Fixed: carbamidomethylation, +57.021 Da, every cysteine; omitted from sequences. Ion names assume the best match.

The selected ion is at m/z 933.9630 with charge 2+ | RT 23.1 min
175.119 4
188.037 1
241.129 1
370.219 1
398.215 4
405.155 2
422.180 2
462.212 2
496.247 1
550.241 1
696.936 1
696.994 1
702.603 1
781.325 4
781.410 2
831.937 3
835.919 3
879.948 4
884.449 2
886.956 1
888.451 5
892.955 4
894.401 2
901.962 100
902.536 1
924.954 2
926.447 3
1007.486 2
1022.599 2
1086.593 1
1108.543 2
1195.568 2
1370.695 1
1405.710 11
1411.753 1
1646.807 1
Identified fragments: 175.119 -> y1; 422.180 -> y3; 550.241 -> y4; 781.325 -> y7; 894.401 -> y8; 1007.486 -> y9; 1108.543 -> y10; 1195.568 -> y11; 1405.710 -> y13; 781.410 -> y14^2; 831.937 -> y15^2; 462.212 -> b4; 1086.593 -> b10; 405.155 -> y3-NH3; 398.215 -> b4-CH4SO; 1022.599 -> b10-CH4SO; 901.962 -> precursor-CH4SO^2; 924.954 -> precursor-H2O^2
Proposed sequence: GM(ox)TRPLSTLIGSSQSCR
Estimated confidence: 0.99
Modified residues: oxidation on M2 | Formula: C74H131N25O27S2 | Error: +1.4 ppm | Explained intensity: 81% | Backbone bonds with an ion: 11 of 16 | Observed mass: 1865.911 Da | Residues the ladder does not order: G1-M2, P5-L6, G11-S13, S15-C16

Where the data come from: enzyme=trypsin. Run on Q Exactive.